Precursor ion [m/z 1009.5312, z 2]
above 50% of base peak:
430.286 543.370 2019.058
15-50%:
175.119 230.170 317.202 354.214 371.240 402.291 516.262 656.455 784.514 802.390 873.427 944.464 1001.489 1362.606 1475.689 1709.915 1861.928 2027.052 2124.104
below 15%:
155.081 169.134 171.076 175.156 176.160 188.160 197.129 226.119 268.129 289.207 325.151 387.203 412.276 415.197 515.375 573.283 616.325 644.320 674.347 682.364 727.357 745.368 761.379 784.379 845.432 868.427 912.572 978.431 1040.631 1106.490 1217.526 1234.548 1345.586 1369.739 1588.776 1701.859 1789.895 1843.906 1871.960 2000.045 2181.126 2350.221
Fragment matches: 169.134 is internal-PV-CO, 175.119 is y1, 197.129 is internal-PV, 230.170 is tag ion, 289.207 is a1, 317.202 is b1, 354.214 is y3-NH3, 371.240 is y3, 402.291 is a2, 412.276 is b2-H2O, 430.286 is b2, 515.375 is a3, 543.370 is b3, 656.455 is b4, 674.347 is y6, 761.379 is y7, 784.514 is b5, 912.572 is b6, 978.431 is y9, 1040.631 is b7, 1106.490 is y10, 1217.526 is y11-NH3, 1234.548 is y11, 1345.586 is y12-NH3, 1362.606 is y12, 1475.689 is y13, 1588.776 is y14, 1701.859 is y15
Sequence: (+229.16)-SLIIQQQGC(+57.02)SSSEPVR
Confidence: 0.99
Molecular formula: C81[13C]4H145N24[15N]O29S | Explained intensity: 52% | Bond coverage: 11 of 15 | Organism: Homo sapiens | Order not shown by the fragments: G8-C9, S11-E13, P14-V15

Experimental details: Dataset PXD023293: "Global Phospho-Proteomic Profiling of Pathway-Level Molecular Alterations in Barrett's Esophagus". The sample material stems from Homo sapiens. The sample: material: esophageal biopsy; multiplexed: Barrett's esophagus, paired adjacent normal and non-Barrett's control biopsies. Protease: trypsin. Instrument: Q Exactive HF-X. Fragments with a clear isotope pattern were recalculated as singly charged ions.